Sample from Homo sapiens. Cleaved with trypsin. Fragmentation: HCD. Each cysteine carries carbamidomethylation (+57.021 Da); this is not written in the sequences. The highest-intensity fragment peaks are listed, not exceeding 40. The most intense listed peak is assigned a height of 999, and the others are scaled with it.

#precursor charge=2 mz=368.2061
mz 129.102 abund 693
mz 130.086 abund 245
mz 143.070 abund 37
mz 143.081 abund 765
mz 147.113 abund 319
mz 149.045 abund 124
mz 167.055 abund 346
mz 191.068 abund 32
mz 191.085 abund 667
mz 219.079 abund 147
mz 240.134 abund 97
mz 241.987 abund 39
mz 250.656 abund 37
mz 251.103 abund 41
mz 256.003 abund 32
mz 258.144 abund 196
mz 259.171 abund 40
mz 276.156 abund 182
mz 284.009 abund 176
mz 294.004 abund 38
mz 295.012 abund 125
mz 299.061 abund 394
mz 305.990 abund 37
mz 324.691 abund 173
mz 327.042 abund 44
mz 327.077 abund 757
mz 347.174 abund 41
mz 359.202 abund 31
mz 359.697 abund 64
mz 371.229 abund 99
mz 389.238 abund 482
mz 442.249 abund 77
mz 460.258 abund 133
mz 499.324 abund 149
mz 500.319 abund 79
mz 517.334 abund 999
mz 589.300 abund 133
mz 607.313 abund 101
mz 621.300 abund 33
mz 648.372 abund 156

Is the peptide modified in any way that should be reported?
None to report.

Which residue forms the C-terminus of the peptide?
K (lysine).

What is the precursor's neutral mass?
Taking the proton mass 1.00728 off the m/z and then multiplying by 2 gives 734.398 Da.

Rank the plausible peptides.
SMKLEK, probability 99%

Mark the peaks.
129.10 (y1-H2O), 130.09 (y1-NH3), 147.11 (y1), 191.09 (a2), 219.08 (b2), 250.66 (y4-NH3²⁺), 258.14 (y2-H2O), 259.17 (y4²⁺), 276.16 (y2), 324.69 (y5²⁺), 347.17 (b3), 359.20 (precursor-H2O²⁺), 359.70 (precursor-NH3²⁺), 371.23 (y3-H2O), 389.24 (y3), 442.25 (b4-H2O), 460.26 (b4), 499.32 (y4-H2O), 517.33 (y4), 589.30 (b5), 648.37 (y5)

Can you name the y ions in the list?
y1, y2, y3, y4 and y5.